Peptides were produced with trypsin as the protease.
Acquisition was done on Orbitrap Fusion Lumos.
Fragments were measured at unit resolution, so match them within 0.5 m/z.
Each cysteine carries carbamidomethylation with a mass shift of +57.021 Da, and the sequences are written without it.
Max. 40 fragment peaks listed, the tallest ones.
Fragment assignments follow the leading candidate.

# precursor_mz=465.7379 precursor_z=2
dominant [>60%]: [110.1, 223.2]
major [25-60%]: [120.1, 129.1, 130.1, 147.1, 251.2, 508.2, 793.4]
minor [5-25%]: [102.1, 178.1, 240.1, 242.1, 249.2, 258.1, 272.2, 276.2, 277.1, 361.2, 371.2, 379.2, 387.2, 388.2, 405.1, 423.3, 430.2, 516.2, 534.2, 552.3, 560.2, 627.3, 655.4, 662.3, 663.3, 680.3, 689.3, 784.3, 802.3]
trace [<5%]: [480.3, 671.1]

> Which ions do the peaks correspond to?
147.1 [y1], 276.2 [y2], 423.3 [y3], 552.3 [y4], 680.3 [y5], 793.4 [y6], 251.2 [b2], 379.2 [b3], 508.2 [b4], 655.4 [b5], 784.3 [b6], 129.1 [y1-H2O], 258.1 [y2-H2O], 662.3 [y5-H2O], 361.2 [b3-H2O], 223.2 [a2], 480.3 [a4], 627.3 [a5], 120.1 [imm. F]

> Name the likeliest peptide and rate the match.
HIQEFEK [very high]